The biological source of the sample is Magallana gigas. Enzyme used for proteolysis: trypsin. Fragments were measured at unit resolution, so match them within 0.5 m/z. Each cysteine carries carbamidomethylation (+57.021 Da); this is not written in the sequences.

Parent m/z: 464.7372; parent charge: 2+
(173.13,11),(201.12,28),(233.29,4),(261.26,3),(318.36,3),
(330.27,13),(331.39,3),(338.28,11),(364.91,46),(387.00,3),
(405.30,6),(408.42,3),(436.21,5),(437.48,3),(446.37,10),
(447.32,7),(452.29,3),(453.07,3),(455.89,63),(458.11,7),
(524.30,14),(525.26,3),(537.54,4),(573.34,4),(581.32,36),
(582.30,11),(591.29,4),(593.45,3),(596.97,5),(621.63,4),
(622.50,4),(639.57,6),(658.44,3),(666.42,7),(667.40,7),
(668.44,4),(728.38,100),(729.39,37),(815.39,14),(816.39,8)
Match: LSFGWYR, probability 0.99
Mods: none; Molecular formula: C46H61N11O10; Explained intensity: 80%; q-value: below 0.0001; Measured neutral mass: 927.460 Da
Peak identities: 728.38 [y5] | 455.89 [precursor-H2O++] | 364.91 [y5++] | 729.39 [y5 13C] | 581.32 [y4] | 201.12 [b2] | 815.39 [y6] | 524.30 [y3] | 330.27 [b3-H2O] | 338.28 [y2] | 582.30 [y4 13C] | 173.13 [a2] | 816.39 [y6 13C] | 405.30 [b4] | 591.29 [b5] | 573.34 [b5-H2O] | 525.26 [y3 13C]